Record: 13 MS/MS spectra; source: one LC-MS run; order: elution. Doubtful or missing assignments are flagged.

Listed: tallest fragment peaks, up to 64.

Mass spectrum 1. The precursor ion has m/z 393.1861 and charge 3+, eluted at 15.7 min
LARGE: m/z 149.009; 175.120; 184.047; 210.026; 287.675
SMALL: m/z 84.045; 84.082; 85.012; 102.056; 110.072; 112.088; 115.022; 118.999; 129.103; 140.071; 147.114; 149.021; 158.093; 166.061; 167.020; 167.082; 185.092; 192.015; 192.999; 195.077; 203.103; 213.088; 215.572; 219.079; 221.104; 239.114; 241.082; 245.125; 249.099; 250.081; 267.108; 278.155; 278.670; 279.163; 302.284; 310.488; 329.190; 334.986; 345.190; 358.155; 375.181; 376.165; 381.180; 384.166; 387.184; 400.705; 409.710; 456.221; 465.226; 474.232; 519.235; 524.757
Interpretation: ETEEDKRDR
ID confidence: 95%
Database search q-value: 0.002; Protein: PDZ domain-containing protein (Esi_0082_0088, D8LTE7); Observed mass: 1176.536 Da
Annotation:
Imm-E-H2O: 84.045
Imm-K-NH3: 84.082
a1: 102.056
Imm-R-NH3: 112.088
y1-NH3: 158.093
y1: 175.120
a2: 203.103
b2-H2O: 213.088
y4-H2O++: 278.670
y4-NH3++: 279.163
y4++: 287.675
y5++: 345.190
precursor-H2O+++: 387.184
y6-H2O++: 400.705
y6++: 409.710
y7-H2O++: 465.226
y7++: 474.232
y8++: 524.757

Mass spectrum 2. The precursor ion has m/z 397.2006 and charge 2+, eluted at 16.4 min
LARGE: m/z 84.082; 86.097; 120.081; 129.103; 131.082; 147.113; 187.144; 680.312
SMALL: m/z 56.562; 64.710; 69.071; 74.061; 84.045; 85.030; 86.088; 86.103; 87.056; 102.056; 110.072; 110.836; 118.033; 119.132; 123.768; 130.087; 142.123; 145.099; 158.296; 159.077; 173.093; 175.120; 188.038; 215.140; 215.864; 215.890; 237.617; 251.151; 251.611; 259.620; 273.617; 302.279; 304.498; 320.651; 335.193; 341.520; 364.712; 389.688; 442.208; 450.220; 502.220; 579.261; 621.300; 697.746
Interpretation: ITEDSTK
ID confidence: 85%
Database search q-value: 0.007; Protein: ATP synthase subunit beta (Esi_0327_0021, D7FXG1); Observed mass: 792.387 Da
Annotation:
Imm-T: 74.061
Imm-E-H2O: 84.045
Imm-K-NH3: 84.082
Imm-L/I: 86.097
Imm-E: 102.056
y1-H2O: 129.103
y1-NH3: 130.087
y1: 147.113
a2: 187.144
b2: 215.140
y3: 335.193
y4: 450.220
y5: 579.261
y6: 680.312

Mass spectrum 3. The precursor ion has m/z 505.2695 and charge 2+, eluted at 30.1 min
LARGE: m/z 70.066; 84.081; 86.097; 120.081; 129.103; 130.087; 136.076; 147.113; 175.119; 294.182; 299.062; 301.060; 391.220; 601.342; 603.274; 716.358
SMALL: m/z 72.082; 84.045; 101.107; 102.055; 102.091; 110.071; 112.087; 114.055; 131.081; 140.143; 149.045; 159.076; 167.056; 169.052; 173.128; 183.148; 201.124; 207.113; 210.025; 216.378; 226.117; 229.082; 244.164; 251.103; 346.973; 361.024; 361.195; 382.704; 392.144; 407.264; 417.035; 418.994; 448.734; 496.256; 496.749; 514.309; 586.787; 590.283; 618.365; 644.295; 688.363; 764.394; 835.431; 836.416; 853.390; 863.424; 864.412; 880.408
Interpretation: unknown
Observed mass: 1008.524 Da

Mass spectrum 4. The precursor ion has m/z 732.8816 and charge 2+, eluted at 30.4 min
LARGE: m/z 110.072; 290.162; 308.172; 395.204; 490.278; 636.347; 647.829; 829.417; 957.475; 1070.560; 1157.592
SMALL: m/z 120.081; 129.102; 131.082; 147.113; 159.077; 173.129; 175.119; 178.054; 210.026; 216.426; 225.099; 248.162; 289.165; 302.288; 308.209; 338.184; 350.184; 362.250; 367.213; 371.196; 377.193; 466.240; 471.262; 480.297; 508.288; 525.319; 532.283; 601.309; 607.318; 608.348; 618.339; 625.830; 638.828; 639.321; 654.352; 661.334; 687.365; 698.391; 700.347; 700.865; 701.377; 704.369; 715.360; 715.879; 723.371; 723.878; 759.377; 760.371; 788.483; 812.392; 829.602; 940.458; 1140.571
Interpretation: not identified
Observed mass: 1463.749 Da

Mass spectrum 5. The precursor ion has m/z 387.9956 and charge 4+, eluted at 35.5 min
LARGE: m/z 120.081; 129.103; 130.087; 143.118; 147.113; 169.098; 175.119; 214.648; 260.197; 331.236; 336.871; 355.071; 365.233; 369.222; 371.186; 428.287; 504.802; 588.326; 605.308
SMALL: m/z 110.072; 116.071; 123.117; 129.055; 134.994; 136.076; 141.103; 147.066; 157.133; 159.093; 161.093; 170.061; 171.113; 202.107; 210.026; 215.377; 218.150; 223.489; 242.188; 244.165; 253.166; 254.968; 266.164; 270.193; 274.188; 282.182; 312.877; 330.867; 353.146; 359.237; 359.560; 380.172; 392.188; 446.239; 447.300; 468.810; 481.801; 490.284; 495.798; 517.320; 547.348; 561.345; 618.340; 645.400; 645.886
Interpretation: IRPIRKEDLPALK
ID confidence: 95%
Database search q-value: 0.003; Protein: N-acetyltransferase domain-containing protein (Esi_0041_0031, D8LMS1); Observed mass: 1547.953 Da
Annotation:
y1-H2O: 129.103
y1-NH3: 130.087
y1: 147.113
b3-H2O++: 175.119
y4++: 214.648
y2-H2O: 242.188
b2-NH3: 253.166
y2: 260.197
b2: 270.193
internal LPA: 282.182
y3: 331.236
b8+++: 336.871
y4: 428.287
b8-H2O++: 495.798
b8++: 504.802
b9++: 561.345

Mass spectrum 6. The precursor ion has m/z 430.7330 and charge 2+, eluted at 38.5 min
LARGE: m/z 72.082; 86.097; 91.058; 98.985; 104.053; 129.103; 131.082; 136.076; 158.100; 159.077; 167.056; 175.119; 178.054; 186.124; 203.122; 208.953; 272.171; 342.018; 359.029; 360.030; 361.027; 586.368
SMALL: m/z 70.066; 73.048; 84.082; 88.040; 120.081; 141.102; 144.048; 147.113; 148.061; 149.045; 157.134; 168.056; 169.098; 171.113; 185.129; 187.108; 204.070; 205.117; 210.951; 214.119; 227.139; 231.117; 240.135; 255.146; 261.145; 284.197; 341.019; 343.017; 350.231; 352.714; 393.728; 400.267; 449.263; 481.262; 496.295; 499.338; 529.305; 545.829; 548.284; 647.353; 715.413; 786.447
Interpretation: NVVFEPR
ID confidence: 55%
Observed mass: 859.451 Da
Annotation:
Imm-P: 70.066
Imm-V: 72.082
Imm-F: 120.081
y1: 175.119
a2: 186.124
b2: 214.119
y2-NH3: 255.146
y2: 272.171
y4: 548.284
y5: 647.353
Likely co-fragmented peptide: MVSALAESVKPR [z=3] - b2 231.117, y3 400.267, y4 499.338, y5 586.368, y6 715.413, y7 786.447

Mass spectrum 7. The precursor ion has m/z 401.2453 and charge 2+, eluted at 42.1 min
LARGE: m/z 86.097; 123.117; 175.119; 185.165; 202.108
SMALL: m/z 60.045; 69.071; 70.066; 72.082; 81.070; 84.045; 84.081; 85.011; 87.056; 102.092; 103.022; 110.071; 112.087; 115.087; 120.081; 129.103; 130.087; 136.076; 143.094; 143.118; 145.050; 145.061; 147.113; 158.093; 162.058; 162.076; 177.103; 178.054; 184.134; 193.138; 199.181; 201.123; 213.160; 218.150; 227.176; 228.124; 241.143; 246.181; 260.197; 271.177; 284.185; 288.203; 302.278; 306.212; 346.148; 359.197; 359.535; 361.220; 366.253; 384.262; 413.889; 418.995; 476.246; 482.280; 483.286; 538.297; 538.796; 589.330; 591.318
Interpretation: VLLDSVR
ID confidence: 30%
Observed mass: 800.476 Da
Annotation:
Imm-S: 60.045
Imm-V: 72.082
Imm-L/I: 86.097
Imm-R-NH3: 112.087
y1-NH3: 158.093
y1: 175.119
a2: 185.165
b2: 213.160
y3: 361.220
y4: 476.246
y5: 589.330

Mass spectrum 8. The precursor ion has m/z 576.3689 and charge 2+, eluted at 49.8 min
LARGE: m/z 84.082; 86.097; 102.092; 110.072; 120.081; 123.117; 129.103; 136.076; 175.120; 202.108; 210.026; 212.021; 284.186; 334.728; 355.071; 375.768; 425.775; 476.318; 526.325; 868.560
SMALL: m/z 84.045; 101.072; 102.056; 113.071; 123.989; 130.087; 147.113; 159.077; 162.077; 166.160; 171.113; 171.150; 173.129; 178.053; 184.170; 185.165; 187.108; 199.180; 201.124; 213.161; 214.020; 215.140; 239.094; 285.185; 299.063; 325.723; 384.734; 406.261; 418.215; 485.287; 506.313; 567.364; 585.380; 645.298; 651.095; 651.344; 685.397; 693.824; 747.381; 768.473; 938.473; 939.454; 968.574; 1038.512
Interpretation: no confident match
Observed mass: 1150.723 Da

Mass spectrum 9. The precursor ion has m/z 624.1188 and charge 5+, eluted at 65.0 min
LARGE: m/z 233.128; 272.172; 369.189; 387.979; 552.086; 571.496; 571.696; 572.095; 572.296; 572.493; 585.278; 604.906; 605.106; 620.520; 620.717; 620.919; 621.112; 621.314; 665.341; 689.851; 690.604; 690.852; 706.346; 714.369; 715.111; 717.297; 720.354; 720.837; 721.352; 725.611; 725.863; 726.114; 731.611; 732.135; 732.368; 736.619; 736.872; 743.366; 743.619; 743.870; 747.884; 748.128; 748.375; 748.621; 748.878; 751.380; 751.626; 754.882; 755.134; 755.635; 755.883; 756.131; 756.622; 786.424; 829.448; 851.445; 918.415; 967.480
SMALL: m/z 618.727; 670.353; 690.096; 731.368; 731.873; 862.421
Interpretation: unidentified
Observed mass: 3115.558 Da

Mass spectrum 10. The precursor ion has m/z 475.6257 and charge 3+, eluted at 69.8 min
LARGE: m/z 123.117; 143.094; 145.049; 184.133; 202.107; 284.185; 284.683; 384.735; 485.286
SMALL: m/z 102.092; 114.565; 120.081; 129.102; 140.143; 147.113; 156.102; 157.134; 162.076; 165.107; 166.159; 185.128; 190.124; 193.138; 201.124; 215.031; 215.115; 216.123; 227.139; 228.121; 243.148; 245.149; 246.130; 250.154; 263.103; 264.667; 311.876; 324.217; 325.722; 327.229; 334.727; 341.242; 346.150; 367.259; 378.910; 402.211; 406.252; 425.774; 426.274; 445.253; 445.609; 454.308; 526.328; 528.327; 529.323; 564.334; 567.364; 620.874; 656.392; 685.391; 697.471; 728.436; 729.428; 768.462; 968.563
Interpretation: LALELRPFPQLK
ID confidence: 75%
Observed mass: 1423.855 Da
Annotation:
Imm-F: 120.081
y1-H2O: 129.102
y1: 147.113
a2: 157.134
b2: 185.128
y9++: 564.334
y10++: 620.874
y11++: 656.392
y6: 729.428

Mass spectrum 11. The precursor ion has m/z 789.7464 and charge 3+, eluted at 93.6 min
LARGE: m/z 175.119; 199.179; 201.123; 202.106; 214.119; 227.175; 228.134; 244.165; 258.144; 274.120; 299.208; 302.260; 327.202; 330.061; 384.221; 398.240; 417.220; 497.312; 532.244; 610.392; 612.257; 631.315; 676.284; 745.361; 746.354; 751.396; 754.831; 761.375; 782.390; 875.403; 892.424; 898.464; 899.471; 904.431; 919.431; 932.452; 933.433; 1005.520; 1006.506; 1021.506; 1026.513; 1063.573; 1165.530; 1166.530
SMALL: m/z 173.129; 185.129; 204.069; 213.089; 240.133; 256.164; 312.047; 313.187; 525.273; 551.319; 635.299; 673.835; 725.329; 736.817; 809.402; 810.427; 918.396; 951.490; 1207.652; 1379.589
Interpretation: unidentified
Observed mass: 2366.217 Da
Some peaks fit a peptide that may have been co-isolated: LGGVVAIAAATEM[Oxidation]C[Carbamidomethyl]LFNVDGGQR [z=3] - y1 175.119, b3 228.134, b4 327.202, y4 417.220, b6 497.312, y5 532.244, b7 610.392, y6 631.315, y7 745.361, y8 892.424

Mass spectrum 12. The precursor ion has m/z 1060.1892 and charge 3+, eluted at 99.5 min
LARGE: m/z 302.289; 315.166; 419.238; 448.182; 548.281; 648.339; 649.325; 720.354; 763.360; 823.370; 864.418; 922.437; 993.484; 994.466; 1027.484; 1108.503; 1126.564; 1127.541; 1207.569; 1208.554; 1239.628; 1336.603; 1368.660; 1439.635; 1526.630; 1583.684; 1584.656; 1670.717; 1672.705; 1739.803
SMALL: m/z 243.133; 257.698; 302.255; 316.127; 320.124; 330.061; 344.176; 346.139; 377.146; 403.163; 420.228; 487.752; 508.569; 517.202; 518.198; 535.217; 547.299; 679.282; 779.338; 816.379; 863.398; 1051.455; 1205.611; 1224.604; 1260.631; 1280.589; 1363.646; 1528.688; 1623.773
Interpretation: not identified
Observed mass: 3177.546 Da

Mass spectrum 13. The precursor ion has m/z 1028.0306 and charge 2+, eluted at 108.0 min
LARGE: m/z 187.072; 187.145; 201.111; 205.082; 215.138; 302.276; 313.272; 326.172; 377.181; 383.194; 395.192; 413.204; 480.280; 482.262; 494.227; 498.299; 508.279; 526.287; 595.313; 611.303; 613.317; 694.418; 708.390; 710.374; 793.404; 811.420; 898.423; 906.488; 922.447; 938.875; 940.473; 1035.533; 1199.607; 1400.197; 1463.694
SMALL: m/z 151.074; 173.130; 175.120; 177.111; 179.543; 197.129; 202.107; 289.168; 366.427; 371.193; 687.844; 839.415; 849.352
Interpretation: unknown
Observed mass: 2054.047 Da

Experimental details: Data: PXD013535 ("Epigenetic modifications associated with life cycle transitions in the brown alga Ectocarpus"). Species of origin: Ectocarpus siliculosus. Conditions of this sample: strain: Ec32; material: histones from isolated nuclei; extract: acid-extracted histones, SDS-PAGE gel band, protease digest. Protein cleavage by trypsin. Run on Q Exactive HF-X, fragmented with HCD.